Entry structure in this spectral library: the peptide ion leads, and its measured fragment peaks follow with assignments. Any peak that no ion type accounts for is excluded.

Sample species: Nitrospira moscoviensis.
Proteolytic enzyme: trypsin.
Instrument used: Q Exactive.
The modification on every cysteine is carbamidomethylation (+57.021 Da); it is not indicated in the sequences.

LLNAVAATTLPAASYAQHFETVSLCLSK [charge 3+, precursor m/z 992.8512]
227.174 [42] b2
228.133 [28] int. LN
234.144 [34] y2
240.133 [29] int. PAA
285.155 [75] int. NAV
299.170 [67] int. LNA
327.165 [69] int. PAAS
341.216 [100] b3
347.229 [25] y3
353.217 [25] int. LPAA
356.192 [22] int. NAVA
361.152 [16] int. SLC
384.259 [28] a4
395.228 [11] b4-NH3
398.238 [36] int. LNAV
412.254 [89] b4
483.328 [12] a5
507.256 [55] y4
511.322 [19] b5
620.342 [21] y5
707.372 [51] y6
806.445 [11] y7
907.490 [23] y8
1004.991 [98] y18++
1036.532 [21] y9
1061.533 [19] y19++
1183.601 [37] y10
1320.649 [43] y11
1431.689 [12] y12-NH3
1448.721 [15] y12
1502.718 [13] y13-NH3
1519.752 [26] y13
1682.800 [13] y14
1769.862 [27] y15
1840.865 [14] y16
2008.979 [75] y18
Probability: 0.99

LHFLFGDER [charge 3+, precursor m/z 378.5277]
86.097 [33] imm L/I
110.071 [7] imm H
120.080 [100] imm F
175.118 [9] y1
251.149 [22] b2
286.151 [6] y2-H2O
304.160 [47] y2
398.217 [40] b3
476.204 [24] y4
Probability: 0.99

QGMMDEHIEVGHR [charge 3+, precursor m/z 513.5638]
110.071 [100] imm H
158.092 [13] a2
168.075 [18] b2-H2O
175.118 [86] y1
369.198 [37] y3
406.142 [14] b7-H2O++
468.265 [20] y4
597.311 [63] y5
611.778 [18] y10++
674.224 [20] b6-H2O
710.388 [47] y6
Probability: 0.99